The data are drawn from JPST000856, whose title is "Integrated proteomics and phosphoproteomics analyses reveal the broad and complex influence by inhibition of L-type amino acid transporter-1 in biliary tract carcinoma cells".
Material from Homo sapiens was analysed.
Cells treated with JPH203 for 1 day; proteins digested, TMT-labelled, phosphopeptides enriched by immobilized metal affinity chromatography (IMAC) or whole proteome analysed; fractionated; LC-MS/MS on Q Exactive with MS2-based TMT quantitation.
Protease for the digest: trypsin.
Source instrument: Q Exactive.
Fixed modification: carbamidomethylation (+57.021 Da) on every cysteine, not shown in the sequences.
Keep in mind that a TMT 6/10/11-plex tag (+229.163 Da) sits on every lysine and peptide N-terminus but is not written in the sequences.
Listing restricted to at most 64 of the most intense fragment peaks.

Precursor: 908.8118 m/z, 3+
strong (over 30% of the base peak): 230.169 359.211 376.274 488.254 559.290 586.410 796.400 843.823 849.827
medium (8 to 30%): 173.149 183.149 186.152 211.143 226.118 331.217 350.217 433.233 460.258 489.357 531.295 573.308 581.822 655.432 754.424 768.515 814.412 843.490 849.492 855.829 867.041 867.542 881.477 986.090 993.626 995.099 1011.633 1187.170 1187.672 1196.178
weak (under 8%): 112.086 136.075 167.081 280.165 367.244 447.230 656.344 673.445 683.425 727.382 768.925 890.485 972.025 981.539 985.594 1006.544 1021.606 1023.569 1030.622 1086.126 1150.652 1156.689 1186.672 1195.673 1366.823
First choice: EEAPAS[+79.9663]PLRPLYPQIS[+79.9663]PLK - 0.99
Modified residues: phosphorylation on S6 and phosphorylation on S16
Precursor error: +1.1 ppm
Explained intensity: 62%
Cleavages seen: 8 of 18
Source protein: Forkhead box protein K1 (FOXK1, P85037)
Position in protein: 208-226
Interpreted peaks: 376.274 [y1 +K], 489.357 [y2 +L], 586.410 [y3 +P], 359.211 [b1 +E], 488.254 [b2 +E], 559.290 [b3 +A], 656.344 [b4 +P], 727.382 [b5 +A], 655.432 [y4-H3PO4], 768.515 [y5-H3PO4], 993.626 [y7-H3PO4], 1156.689 [y8-H3PO4], 1366.823 [y10-H3PO4], 867.041 [y13-H3PO4++], 796.400 [b6-H3PO4], 1006.544 [b8-H3PO4], 581.822 [b9-H3PO4++], 331.217 [a1], 460.258 [a2], 531.295 [a3], 183.149 [internal PL-CO], 211.143 [internal PL], 226.118 [internal PQ], 367.244 [internal PLR], 112.086 [Imm-R-NH3], 136.075 [Imm-Y], 230.169 [intact tag], 867.542 [y13-H3PO4++ isotope]